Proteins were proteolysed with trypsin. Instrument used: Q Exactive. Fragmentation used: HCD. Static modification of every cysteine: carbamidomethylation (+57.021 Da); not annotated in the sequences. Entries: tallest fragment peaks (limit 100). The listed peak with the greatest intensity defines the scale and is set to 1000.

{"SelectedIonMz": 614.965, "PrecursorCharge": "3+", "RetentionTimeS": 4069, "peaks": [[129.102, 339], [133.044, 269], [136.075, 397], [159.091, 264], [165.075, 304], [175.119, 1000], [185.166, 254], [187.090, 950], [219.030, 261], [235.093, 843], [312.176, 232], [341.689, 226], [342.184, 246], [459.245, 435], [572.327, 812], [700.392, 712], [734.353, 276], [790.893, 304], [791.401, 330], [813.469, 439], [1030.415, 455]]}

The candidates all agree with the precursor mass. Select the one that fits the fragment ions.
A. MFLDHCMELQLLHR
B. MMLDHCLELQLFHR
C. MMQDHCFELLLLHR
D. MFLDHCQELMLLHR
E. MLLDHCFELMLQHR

B (MMLDHCLELQLFHR).

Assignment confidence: 99%
Peak assignments: 133.044: imm C(cam) | 175.119: y1 | 235.093: a2 | 312.176: y2 | 342.184: y5-NH3++ | 459.245: y3 | 572.327: y4 | 700.392: y5 | 734.353: y11++ | 790.893: y12++ | 791.401: y12++ 13C | 813.469: y6 | 1030.415: b8